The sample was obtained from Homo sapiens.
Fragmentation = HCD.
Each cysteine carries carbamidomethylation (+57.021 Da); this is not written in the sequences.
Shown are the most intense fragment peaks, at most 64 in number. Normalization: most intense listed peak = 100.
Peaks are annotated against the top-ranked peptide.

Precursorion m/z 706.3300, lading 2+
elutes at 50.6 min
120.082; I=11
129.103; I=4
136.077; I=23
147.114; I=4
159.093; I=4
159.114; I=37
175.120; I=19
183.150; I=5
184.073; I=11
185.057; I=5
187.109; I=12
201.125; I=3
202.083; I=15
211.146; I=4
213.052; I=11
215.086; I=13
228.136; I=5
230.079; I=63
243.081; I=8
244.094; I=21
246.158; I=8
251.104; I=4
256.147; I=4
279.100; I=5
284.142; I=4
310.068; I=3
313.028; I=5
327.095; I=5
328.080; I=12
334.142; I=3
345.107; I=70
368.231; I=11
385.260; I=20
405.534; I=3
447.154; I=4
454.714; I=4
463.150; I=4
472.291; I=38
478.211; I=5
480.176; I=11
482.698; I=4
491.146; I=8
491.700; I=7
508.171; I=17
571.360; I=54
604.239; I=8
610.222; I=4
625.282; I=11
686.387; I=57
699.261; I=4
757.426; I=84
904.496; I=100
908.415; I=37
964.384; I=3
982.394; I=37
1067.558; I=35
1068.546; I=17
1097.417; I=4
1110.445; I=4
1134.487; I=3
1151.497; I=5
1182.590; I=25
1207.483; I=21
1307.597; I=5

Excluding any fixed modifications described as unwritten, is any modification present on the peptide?
No, none to report.

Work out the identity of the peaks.
175.120 = y1; 385.260 = y3; 472.291 = y4; 571.360 = y5; 686.387 = y6; 757.426 = y7; 904.496 = y8; 1067.558 = y9; 1182.590 = y10; 230.079 = b2; 345.107 = b3; 508.171 = b4; 368.231 = y3-NH3; 213.052 = b2-NH3; 327.095 = b3-H2O; 328.080 = b3-NH3; 491.146 = b4-NH3; 202.083 = a2; 480.176 = a4; 159.114 = internal VS-CO; 183.150 = internal PL-CO; 187.109 = internal VS; 211.146 = internal PL; 251.104 = internal DY-CO; 279.100 = internal DY; 334.142 = internal FAD; 120.082 = immonium F; 136.077 = immonium Y

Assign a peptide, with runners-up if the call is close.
{"NDDYFADVSPLR": "90%"}

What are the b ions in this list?
b2, b3 and b4.

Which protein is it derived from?
Lysine-rich nucleolar protein 1 (KNOP1, Q1ED39), residues 34 to 45.

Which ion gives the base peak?
What appears at m/z 904.496 is y8, namely the last 8 residues (FADVSPLR), charge 1+.

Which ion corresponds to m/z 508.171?
The peak at m/z 508.171 is the ion b4, which here means the first 4 residues (NDDY), charge 1+.